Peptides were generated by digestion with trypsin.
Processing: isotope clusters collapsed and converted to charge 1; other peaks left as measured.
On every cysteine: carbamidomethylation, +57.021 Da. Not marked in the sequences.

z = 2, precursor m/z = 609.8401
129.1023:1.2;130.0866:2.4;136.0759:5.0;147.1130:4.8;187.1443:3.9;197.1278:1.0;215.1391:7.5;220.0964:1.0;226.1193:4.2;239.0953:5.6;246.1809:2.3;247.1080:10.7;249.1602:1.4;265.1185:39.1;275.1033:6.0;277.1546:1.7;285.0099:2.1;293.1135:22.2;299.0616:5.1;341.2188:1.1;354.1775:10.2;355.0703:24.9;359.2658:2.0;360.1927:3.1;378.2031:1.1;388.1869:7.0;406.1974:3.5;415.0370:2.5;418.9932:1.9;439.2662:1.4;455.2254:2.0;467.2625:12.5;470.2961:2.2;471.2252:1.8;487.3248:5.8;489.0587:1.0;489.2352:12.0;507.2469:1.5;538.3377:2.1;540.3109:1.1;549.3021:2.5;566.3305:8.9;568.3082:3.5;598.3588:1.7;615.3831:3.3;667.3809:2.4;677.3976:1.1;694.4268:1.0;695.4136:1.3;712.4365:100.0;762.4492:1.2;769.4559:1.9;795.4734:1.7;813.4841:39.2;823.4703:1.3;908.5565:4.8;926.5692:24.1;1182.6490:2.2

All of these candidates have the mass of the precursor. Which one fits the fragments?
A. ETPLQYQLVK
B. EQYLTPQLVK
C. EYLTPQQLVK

EYLTPQQLVK (C). Totals of matched b and y ions: 4 for A, 4 for B and 11 for C.

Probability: 99%
What each peak is: 147.1130 = y(1), 246.1809 = y(2), 359.2658 = y(3), 487.3248 = y(4), 615.3831 = y(5), 712.4365 = y(6), 813.4841 = y(7), 926.5692 = y(8), 293.1135 = b(2), 406.1974 = b(3), 507.2469 = b(4), 129.1023 = y(1)-H2O, 130.0866 = y(1)-NH3, 470.2961 = y(4)-NH3, 598.3588 = y(5)-NH3, 695.4136 = y(6)-NH3, 795.4734 = y(7)-H2O, 908.5565 = y(8)-H2O, 275.1033 = b(2)-H2O, 388.1869 = b(3)-H2O, 489.2352 = b(4)-H2O, 265.1185 = a(2), 378.2031 = a(3), 187.1443 = LT-CO internal, 197.1278 = LT-H2O internal, 215.1391 = LT internal, 226.1193 = PQ internal, 249.1602 = YL-CO internal, 277.1546 = YL internal, 341.2188 = QLV internal, 354.1775 = PQQ internal, 455.2254 = TPQQ internal, 467.2625 = PQQL internal, 566.3305 = PQQLV internal, 136.0759 = imm Y